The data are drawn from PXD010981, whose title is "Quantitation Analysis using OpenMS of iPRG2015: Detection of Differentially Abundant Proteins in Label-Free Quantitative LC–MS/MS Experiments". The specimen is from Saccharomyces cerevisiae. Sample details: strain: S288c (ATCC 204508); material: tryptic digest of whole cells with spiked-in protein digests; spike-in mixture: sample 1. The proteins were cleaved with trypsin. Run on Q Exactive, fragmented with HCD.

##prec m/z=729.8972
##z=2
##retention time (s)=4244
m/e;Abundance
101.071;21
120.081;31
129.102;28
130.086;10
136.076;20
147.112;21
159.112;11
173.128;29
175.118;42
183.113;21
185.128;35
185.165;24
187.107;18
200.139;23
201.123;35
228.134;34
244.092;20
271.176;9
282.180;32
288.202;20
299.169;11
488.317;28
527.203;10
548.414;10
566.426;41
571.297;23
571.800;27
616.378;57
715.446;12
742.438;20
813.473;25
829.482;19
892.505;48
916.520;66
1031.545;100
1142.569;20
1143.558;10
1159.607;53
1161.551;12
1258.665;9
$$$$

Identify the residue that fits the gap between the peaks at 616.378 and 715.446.
The step is 99.068; valine (V) has residue mass 99.068 and matches it.

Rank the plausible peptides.
ISVQDSNVQSILR
Match confidence: 99%

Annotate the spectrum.
1031.545 y9, 916.520 y8, 616.378 y5, 1159.607 y10, 175.118 y1, 201.123 b2, 228.134 VQ internal, 282.180 b3-H2O, 173.128 a2, 488.317 y4, 571.800 y10-H2O++ isotope, 200.139 VQ-CO internal, 571.297 y10-H2O++, 183.113 b2-H2O, 101.071 Imm-Q, 244.092 QD internal, 1142.569 y10-NH3, 288.202 y2, 829.482 y7, 187.107 SV internal, 715.446 y6, 159.112 SV-CO internal, 1258.665 y11, 271.176 y2-NH3

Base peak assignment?
For m/z 1031.545, the assignment is y9: the last 9 residues (DSNVQSILR), charge 1+.